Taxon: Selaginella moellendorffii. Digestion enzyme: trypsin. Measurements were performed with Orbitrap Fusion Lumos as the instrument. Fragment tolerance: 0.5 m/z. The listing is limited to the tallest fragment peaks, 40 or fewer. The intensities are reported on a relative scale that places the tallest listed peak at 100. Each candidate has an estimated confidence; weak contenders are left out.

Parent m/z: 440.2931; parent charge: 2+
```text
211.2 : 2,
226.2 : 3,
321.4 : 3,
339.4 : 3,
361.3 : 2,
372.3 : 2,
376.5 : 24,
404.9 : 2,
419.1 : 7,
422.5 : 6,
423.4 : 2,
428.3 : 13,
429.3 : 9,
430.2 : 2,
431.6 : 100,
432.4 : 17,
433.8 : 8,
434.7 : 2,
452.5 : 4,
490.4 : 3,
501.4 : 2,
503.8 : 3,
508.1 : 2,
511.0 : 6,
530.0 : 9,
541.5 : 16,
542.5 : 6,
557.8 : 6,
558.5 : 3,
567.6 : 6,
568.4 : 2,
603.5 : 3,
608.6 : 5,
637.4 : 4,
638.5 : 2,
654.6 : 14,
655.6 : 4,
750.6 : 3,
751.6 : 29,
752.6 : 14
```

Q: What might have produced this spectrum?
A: {"KPIIGVPR": "high, 99%"}

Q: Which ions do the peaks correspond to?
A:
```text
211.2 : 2 [?],
226.2 : 3 [b2],
321.4 : 3 [b3-H2O],
339.4 : 3 [b3],
361.3 : 2 [?],
372.3 : 2 [?],
376.5 : 24 [y7++],
404.9 : 2 [?],
419.1 : 7 [?],
422.5 : 6 [?],
423.4 : 2 [?],
428.3 : 13 [y4],
429.3 : 9 [?],
430.2 : 2 [?],
431.6 : 100 [parent-H2O++],
432.4 : 17 [?],
433.8 : 8 [?],
434.7 : 2 [?],
452.5 : 4 [b4],
490.4 : 3 [?],
501.4 : 2 [?],
503.8 : 3 [?],
508.1 : 2 [?],
511.0 : 6 [?],
530.0 : 9 [?],
541.5 : 16 [y5],
542.5 : 6 [y5 iso1],
557.8 : 6 [?],
558.5 : 3 [?],
567.6 : 6 [?],
568.4 : 2 [?],
603.5 : 3 [?],
608.6 : 5 [b6],
637.4 : 4 [y6-NH3],
638.5 : 2 [?],
654.6 : 14 [y6],
655.6 : 4 [y6 iso1],
750.6 : 3 [?],
751.6 : 29 [y7],
752.6 : 14 [y7 iso1]
```

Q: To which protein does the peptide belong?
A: Ribosomal protein L34 (SELMODRAFT_113433, D8SC41), residues 49 to 56.